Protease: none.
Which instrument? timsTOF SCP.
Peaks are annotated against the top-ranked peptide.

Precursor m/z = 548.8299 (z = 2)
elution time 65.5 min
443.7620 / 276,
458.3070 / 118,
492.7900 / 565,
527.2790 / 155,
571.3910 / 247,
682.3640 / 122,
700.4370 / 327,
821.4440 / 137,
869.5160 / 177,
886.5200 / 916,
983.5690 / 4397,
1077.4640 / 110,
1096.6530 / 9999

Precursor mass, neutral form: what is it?
1095.645 Da, the result of (m/z minus 1.00728) times 2.

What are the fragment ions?
y7++ at 443.7620; y4 at 458.3070; y5 at 571.3910; int. PWELR at 682.3640; y6 at 700.4370; y7 at 886.5200; y8 at 983.5690; prec at 1096.6530

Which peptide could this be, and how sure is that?
LPWELRLGL (99%)

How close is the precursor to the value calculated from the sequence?
The calculated m/z equals 548.8293; accordingly, the error equals +1.1 ppm.

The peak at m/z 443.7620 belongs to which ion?
Ion: y7++. m/z: 443.7620. Corresponds to the last 7 residues (WELRLGL), charge 2+.

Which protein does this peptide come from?
Laminin subunit beta-2 (LAMB2, P55268), residues 14 to 22.

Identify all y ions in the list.
y4, y5, y6, y7 and y8.